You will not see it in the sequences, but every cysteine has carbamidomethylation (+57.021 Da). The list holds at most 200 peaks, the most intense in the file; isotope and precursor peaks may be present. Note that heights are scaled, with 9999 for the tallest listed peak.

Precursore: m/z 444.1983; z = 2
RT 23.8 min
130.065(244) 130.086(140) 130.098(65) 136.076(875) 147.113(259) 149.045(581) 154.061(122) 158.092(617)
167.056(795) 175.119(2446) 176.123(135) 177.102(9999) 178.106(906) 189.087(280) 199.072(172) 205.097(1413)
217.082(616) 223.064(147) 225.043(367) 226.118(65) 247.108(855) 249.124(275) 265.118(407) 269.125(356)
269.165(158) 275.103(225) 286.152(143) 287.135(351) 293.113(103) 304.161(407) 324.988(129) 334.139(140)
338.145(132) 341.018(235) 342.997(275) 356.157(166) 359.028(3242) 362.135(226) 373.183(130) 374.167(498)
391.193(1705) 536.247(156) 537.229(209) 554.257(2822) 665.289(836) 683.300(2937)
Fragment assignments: 175.119 y1; 304.161 y2; 391.193 y3; 554.257 y4; 683.300 y5; 205.097 b2; 334.139 b3; 158.092 y1-NH3; 286.152 y2-H2O; 287.135 y2-NH3; 373.183 y3-H2O; 374.167 y3-NH3; 536.247 y4-H2O; 537.229 y4-NH3; 665.289 y5-H2O; 177.102 a2; 189.087 internal SE-CO; 199.072 internal SE-H2O; 217.082 internal SE; 265.118 internal EY-CO; 275.103 internal EY-H2O; 293.113 internal EY; 136.076 Y immonium; 176.123 y1 iso1; 178.106 a2 iso1
ID: GFEYSER (near certain)
Intensity explained: 76% | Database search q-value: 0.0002 | Organism: Equus caballus | Order not shown by the fragments: G1-F2

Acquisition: The material is from Equus caballus. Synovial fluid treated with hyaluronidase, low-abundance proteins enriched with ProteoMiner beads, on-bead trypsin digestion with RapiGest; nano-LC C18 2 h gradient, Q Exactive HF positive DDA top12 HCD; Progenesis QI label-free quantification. Experimental condition: material: synovial fluid; health: osteoarthritis; extract: ProteoMiner low-abundance protein enrichment, on-bead tryptic digest. Enzyme used for proteolysis: trypsin.